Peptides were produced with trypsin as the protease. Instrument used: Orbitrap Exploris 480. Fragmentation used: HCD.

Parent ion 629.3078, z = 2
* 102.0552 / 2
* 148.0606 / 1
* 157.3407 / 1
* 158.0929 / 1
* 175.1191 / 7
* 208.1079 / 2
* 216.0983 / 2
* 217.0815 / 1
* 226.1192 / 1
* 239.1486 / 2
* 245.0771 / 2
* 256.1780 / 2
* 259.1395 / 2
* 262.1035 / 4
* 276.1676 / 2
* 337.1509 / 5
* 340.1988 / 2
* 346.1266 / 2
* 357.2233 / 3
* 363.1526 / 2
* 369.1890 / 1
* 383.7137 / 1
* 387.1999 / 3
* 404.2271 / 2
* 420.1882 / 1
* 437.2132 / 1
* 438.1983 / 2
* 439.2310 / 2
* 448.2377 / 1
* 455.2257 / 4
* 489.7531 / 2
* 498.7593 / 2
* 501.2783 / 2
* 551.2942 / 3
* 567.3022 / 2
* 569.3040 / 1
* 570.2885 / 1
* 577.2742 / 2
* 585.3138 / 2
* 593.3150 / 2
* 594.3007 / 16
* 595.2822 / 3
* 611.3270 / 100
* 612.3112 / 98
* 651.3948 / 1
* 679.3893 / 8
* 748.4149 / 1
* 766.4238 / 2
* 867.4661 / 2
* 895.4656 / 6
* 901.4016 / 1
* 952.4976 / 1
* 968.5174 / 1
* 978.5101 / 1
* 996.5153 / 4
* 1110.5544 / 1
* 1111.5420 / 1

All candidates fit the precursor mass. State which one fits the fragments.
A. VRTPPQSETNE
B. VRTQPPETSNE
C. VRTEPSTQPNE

Best fit: A

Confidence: 99%
Assigned peaks: immonium E at 102.0552, y1 at 148.0606, b2-NH3 at 239.1486, y2-NH3 at 245.0771, b2 at 256.1780, y2 at 262.1035, b5++ at 276.1676, b6++ at 340.1988, y3-NH3 at 346.1266, b3 at 357.2233, y3 at 363.1526, b7++ at 383.7137, b8-H2O++ at 439.2310, b8++ at 448.2377, b9-H2O++ at 489.7531, b9++ at 498.7593, a6 at 651.3948, b6 at 679.3893, b7-H2O at 748.4149, b7 at 766.4238, a8 at 867.4661, b8 at 895.4656, y8 at 901.4016, a9 at 968.5174, b9-H2O at 978.5101, b9 at 996.5153, b10 at 1110.5544